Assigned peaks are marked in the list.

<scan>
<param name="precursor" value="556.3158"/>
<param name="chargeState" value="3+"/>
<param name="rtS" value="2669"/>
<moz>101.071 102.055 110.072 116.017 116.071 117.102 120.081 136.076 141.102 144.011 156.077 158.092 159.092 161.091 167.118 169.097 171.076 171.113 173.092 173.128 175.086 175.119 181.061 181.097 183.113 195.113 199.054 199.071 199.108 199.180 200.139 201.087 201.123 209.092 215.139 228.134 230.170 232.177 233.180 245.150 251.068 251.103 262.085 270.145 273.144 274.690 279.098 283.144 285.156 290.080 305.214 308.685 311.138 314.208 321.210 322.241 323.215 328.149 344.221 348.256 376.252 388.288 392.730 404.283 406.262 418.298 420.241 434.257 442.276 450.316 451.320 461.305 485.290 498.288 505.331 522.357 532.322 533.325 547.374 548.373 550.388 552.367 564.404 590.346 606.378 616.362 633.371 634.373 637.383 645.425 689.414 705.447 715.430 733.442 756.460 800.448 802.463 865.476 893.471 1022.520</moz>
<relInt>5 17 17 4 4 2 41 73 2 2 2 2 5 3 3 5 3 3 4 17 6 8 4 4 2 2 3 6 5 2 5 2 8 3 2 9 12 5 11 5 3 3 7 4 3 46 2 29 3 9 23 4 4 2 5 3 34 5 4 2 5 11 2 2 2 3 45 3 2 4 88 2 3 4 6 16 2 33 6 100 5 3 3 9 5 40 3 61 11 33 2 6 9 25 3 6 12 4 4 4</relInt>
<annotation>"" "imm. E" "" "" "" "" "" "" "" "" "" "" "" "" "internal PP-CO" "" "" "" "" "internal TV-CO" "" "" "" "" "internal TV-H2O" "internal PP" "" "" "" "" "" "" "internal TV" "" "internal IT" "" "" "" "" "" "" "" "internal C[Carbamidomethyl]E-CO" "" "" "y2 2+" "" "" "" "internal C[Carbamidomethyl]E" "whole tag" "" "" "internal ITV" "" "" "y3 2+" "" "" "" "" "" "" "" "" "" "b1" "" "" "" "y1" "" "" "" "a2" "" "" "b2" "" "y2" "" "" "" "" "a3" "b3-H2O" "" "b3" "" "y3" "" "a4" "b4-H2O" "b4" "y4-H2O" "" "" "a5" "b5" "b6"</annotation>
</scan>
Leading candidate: [TMTpro]-DITVC[Carbamidomethyl]EPPK[TMTpro] (prob. 0.50); or [TMTpro]-DLTVC[Carbamidomethyl]EPPK[TMTpro] (prob. 0.50)
The I/L forms fit the peaks equally well.

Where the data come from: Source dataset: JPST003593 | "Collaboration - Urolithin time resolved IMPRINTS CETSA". Origin (species): Homo sapiens. Recorded for this sample: strain: HEK293; material: cells; fraction: 8. The protease here was trypsin. Fragmentation was carried out by HCD, with Q Exactive as the instrument.